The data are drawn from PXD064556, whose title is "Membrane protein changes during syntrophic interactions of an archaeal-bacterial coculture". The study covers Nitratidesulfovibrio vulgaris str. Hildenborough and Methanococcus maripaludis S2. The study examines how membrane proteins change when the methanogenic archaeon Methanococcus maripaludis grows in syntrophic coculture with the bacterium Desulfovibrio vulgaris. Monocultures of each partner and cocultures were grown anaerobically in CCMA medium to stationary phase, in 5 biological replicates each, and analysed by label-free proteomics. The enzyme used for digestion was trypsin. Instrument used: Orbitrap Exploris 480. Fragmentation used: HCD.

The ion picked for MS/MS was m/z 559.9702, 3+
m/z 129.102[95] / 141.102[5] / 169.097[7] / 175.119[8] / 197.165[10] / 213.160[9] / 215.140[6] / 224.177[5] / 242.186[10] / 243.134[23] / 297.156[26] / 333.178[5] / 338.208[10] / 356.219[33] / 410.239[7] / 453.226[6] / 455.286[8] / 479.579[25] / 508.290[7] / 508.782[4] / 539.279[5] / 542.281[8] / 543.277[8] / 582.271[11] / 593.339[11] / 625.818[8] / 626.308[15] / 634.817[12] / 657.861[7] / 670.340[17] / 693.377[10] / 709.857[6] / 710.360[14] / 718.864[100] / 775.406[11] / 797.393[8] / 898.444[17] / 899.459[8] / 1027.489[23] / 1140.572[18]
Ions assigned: 141.102 (PA-28 internal), 169.097 (PA internal), 175.119 (y1), 215.140 (IE-28 internal), 224.177 (b2-18), 242.186 (b2), 243.134 (IE internal), 297.156 (PAQ internal), 410.239 (LPAQ internal), 453.226 (y3), 479.579 (y12^3), 539.279 (PAQIE internal), 582.271 (y4), 625.818 (y10-18^2), 626.308 (y10-17^2), 634.817 (y10^2), 670.340 (y11^2), 709.857 (y12-18^2), 710.360 (y5), 718.864 (y12^2), 775.406 (y13^2), 797.393 (y6), 898.444 (y7), 1027.489 (y8), 1140.572 (y9)
Best candidate: KLPAQIETSKEFMR, probability 0.90
Modifications: none
Molecular formula: C74H124N20O22S
Theoretical neutral mass: 1676.8920 Da
Precursor mass error: -1.9 ppm
Cleavages seen: 12 of 13
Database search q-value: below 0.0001
Species: Methanococcus maripaludis
Order not fixed by the main ion series: F12-M13